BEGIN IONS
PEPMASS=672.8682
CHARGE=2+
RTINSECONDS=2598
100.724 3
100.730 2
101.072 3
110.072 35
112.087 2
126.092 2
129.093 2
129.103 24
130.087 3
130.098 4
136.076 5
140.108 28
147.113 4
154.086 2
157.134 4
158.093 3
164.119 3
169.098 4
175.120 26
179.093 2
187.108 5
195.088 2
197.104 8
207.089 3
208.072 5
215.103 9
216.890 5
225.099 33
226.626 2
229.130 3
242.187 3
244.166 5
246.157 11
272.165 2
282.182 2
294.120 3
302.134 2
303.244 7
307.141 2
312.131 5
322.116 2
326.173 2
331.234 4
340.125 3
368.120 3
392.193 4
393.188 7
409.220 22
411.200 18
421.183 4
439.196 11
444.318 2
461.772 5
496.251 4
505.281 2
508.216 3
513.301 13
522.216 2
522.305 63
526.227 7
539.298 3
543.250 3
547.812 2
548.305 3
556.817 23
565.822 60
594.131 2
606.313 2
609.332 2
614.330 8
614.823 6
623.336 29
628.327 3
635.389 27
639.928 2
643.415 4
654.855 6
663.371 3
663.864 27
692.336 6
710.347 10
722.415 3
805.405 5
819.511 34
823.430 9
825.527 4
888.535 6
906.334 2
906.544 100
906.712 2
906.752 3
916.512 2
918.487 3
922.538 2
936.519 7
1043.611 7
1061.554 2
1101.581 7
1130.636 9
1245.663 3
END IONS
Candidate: VDSHSK[Propionyl]ILYAR (confidence 0.90)
Precursor error: +1.6 ppm
Explained intensity: 75%
Measured neutral mass: 1343.722 Da
Residues the ladder does not order: none
Fragment assignments: 175.120: y1 | 246.157: y2 | 409.220: y3 | 522.305: y4 | 635.389: y5 | 819.511: y6 | 906.544: y7 | 1043.611: y8 | 1130.636: y9 | 565.822: y9(2+) | 1245.663: y10 | 623.336: y10(2+) | 215.103: b2 | 302.134: b3 | 439.196: b4 | 526.227: b5 | 710.347: b6 | 823.430: b7 | 936.519: b8 | 158.093: y1-NH3 | 229.130: y2-NH3 | 392.193: y3-NH3 | 505.281: y4-NH3 | 888.535: y7-H2O | 513.301: y8-H2O(2+) | 556.817: y9-H2O(2+) | 614.330: y10-H2O(2+) | 614.823: y10-NH3(2+) | 421.183: b4-H2O | 508.216: b5-H2O | 692.336: b6-H2O | 187.108: a2 | 411.200: a4 | 663.864: p-H2O(2+) | 197.104: internal SH-CO | 207.089: internal SH-H2O | 225.099: internal SH | 294.120: internal SHS-H2O | 312.131: internal SHS | 322.116: internal DSH-H2O | 340.125: internal DSH | 496.251: internal SHSK[Propionyl] | 110.072: immonium H | 112.087: immonium R-NH3 | 136.076: immonium Y

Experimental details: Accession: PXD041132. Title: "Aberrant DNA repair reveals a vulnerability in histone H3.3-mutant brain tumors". The specimen is from Homo sapiens. The proteins were cleaved with trypsin. Tandem mass spectra were obtained on Q Exactive HF by means of HCD fragmentation.